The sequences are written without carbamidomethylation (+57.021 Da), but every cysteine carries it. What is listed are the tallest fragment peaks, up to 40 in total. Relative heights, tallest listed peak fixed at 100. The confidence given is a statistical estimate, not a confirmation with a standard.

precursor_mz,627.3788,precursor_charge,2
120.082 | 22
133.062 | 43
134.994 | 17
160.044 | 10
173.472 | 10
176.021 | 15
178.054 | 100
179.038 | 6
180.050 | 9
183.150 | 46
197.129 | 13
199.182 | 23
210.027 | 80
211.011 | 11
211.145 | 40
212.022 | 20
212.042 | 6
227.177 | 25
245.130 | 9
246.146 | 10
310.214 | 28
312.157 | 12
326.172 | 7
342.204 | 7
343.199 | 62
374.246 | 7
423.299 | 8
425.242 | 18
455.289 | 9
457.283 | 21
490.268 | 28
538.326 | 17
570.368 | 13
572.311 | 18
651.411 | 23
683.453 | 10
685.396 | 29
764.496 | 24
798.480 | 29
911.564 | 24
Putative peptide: ILIDPVLFPIN (prob. 99%)
Modified residues: none | Theoretical neutral mass: 1252.7431 Da | Mass error: -0.1 ppm | Share of listed intensity explained: 46% | Species: Kuenenia stuttgartiensis | Observed mass: 1252.743 Da | Cleavage: one end was not made by the enzyme | Stretches of unproven order: I3-D4, P5-V6
Fragment assignments: 120.082 -> imm(F), 133.062 -> y(1), 199.182 -> a(2), 227.177 -> b(2), 246.146 -> y(2), 310.214 -> internal PVL, 312.157 -> internal DPV, 326.172 -> y(3)-NH3, 342.204 -> internal LID, 343.199 -> y(3), 425.242 -> internal IDPV, 455.289 -> b(4), 457.283 -> internal PVLF, 490.268 -> y(4), 651.411 -> b(6), 685.396 -> y(6)-NH3, 764.496 -> b(7), 911.564 -> b(8)

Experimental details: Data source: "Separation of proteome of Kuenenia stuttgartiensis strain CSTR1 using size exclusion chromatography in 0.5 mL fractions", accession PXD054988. The sample comes from Candidatus Kuenenia stuttgartensis. Sample conditions: run type: fraction series; strain: CSTR1; material: cell extract; extract: size exclusion fraction F17 (0.5 mL); fraction: F17. Protease: trypsin. Which instrument and fragmentation? Orbitrap Fusion and HCD.